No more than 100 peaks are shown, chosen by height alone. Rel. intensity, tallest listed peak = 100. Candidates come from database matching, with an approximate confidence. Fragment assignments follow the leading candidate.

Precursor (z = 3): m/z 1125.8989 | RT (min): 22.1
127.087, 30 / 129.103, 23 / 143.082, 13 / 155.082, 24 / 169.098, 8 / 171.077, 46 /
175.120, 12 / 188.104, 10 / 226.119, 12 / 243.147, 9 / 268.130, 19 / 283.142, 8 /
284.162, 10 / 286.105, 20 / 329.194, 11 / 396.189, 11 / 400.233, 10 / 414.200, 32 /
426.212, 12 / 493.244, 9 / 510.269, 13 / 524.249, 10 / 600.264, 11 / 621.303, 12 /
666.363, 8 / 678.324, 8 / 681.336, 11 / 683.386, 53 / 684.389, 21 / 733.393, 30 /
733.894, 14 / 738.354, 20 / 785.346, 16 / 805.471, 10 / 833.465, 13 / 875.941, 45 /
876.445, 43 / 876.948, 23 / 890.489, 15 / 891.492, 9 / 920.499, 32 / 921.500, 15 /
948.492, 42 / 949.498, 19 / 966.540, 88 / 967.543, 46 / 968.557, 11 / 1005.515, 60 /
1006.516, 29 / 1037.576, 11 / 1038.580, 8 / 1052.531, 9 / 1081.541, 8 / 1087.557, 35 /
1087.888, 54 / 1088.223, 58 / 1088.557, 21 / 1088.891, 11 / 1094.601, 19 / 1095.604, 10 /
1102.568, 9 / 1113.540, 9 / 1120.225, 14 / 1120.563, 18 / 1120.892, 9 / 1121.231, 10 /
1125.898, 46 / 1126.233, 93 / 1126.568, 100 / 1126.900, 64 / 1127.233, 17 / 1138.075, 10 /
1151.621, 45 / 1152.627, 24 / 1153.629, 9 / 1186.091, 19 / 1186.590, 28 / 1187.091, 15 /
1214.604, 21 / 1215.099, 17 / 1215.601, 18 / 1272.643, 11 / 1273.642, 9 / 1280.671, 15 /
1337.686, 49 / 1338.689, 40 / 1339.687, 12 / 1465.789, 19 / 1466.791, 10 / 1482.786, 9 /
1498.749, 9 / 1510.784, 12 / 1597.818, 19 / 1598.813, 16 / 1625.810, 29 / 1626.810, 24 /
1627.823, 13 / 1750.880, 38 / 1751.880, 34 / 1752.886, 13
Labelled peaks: 175.120 [y1], 329.194 [y3], 400.233 [y4], 683.386 [y7], 966.540 [y10], 1037.576 [y11], 1094.601 [y12], 1151.621 [y13], 1280.671 [y14], 1337.686 [y15], 1465.789 [y16], 733.393 [y16++], 1750.880 [y19], 875.941 [y19++], 1052.531 [y23++], 1186.091 [y26++], 1214.604 [y27++], 1087.557 [y36+++], 426.212 [b4], 681.336 [b7], 738.354 [b8], 948.492 [b10], 1005.515 [b11], 1102.568 [b12], 1272.643 [b14], 1625.810 [b18], 666.363 [y7-NH3], 920.499 [a10], 1597.818 [a18], 1120.225 [prec-NH3+++], 1125.898 [prec+++], 127.087 [internal GP-CO], 143.082 [internal P[+15.9949]G-CO], 155.082 [internal GP], 169.098 [internal PA], 171.077 [internal P[+15.9949]G], 226.119 [internal GPA], 268.130 [internal GPP[+15.9949]], 283.142 [internal GPAG], 284.162 [internal P[+15.9949]GL], 286.105 [internal P[+15.9949]GD], 396.189 [internal P[+15.9949]GPAG], 414.200 [internal P[+15.9949]GDK], 493.244 [internal PP[+15.9949]GPAG], 524.249 [internal P[+15.9949]GPAGQ], 600.264 [internal P[+15.9949]GDKGE], 684.389 [y7 13C], 733.894 [y16++ 13C], 876.445 [y19++ 13C], 876.948 [y19++ 13C2], 921.500 [a10 13C], 949.498 [b10 13C], 967.543 [y10 13C], 1006.516 [b11 13C], 1038.580 [y11 13C], 1087.888 [y36+++ 13C], 1088.223 [y36+++ 13C2], 1088.557 [y36+++ 13C3], 1095.604 [y12 13C], 1120.563 [prec-NH3+++ 13C], 1120.892 [prec-NH3+++ 13C2], 1121.231 [prec-NH3+++ 13C3], 1126.233 [prec+++ 13C], 1126.568 [prec+++ 13C2], 1126.900 [prec+++ 13C3], 1152.627 [y13 13C], 1153.629 [y13 13C2], 1186.590 [y26++ 13C], 1187.091 [y26++ 13C2], 1215.099 [y27++ 13C], 1215.601 [y27++ 13C2], 1273.642 [b14 13C], 1338.689 [y15 13C], 1339.687 [y15 13C2], 1466.791 [y16 13C], 1598.813 [a18 13C], 1626.810 [b18 13C], 1627.823 [b18 13C2], 1751.880 [y19 13C], 1752.886 [y19 13C2]
Suggested sequence: DGPRGPTGPIGPP[+15.9949]GPAGQP[+15.9949]GDKGEGGAP[+15.9949]GLP[+15.9949]GIAGPR, likely, 70%
Precursor neutral mass: 3374.675 Da

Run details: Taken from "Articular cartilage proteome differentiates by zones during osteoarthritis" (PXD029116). The material is from Homo sapiens. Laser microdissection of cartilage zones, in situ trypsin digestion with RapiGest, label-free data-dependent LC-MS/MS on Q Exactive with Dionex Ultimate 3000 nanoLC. Sample conditions: material: articular cartilage; extract: superficial zone. Digestion was done with trypsin. The instrument was Q Exactive.